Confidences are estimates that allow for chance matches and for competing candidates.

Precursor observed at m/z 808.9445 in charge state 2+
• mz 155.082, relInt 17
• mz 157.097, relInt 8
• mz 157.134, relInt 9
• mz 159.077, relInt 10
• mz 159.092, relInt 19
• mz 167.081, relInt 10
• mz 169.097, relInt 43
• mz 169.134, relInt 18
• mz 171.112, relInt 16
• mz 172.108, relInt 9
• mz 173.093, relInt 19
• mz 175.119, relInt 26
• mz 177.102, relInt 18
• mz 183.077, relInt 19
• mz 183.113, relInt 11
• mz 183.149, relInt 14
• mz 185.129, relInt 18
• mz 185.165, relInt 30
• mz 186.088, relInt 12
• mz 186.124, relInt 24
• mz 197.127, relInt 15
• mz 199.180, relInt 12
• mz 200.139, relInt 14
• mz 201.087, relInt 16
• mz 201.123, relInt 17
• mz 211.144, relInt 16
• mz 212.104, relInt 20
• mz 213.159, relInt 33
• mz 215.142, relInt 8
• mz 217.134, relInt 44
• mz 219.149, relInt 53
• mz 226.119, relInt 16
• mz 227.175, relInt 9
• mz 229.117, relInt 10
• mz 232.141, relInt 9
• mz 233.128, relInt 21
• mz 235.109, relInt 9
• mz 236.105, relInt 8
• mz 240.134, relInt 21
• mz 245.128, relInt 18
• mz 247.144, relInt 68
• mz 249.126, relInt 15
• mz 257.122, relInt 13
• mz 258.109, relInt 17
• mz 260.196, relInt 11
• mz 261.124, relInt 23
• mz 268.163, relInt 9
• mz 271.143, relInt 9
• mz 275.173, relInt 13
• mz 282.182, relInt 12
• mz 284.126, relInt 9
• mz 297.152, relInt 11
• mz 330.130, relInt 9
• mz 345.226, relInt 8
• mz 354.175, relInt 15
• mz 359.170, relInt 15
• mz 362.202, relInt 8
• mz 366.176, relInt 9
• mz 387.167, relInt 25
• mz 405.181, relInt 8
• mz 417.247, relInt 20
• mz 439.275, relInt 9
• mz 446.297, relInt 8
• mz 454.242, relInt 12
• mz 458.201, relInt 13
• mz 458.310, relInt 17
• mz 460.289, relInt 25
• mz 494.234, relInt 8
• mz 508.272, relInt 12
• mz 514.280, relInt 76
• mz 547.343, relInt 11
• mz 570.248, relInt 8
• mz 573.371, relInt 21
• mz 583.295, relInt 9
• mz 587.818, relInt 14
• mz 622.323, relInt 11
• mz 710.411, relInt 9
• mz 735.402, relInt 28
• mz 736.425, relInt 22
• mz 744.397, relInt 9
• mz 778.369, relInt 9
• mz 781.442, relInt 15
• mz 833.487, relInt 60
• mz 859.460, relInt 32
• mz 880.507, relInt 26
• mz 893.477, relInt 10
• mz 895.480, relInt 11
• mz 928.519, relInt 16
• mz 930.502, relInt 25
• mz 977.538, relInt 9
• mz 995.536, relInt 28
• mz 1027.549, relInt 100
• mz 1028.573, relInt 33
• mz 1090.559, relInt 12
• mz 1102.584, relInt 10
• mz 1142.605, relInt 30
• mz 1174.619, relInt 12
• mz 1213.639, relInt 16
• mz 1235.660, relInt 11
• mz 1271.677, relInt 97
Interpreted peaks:
175.119 y1 +R
232.141 y2 +G
345.226 y3 +I
458.310 y4 +L
859.460 y9
930.502 y10 +A
1027.549 y11 +P
514.280 y11(2+)
1174.619 y12 +F
587.818 y12(2+)
1271.677 y13 +P
735.402 y15(2+) +VV
247.144 b2 +FV
219.149 a2
186.088 AGG internal
226.119 PAG internal
Rank 1: FVVPFPAGGTADLIGR (prob. 99%)
Modified residues: none
Elemental formula: C76H117N19O20
Precursor error: +1.4 ppm
Matched intensity: 31%
Cleavages seen: 11 of 15
Protein: Extra-cytoplasmic solute receptor (bugT, Q1LDG3)
Location: 39-54
Protein's organism: Cupriavidus metallidurans
Residues the ladder does not order: G8-D12
Apparently also in the isolation window: EAGFAFDVAYTSVLK [z=2] - b2 201.087, b3 258.109, y2 260.196, y4 446.297, y5 547.343, y6 710.411, y7 781.442, y8 880.507, y9 995.536, y10 1142.605, y11 1213.639

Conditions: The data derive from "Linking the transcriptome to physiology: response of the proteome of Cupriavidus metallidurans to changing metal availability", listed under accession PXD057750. organism=Cupriavidus metallidurans CH34. Conditions of this sample: medium: Tris-buffered mineral salt medium with sodium gluconate. Peptides were generated by digestion with trypsin. The peptide ions were fragmented by HCD; the mass spectrometer was Orbitrap Exploris 480.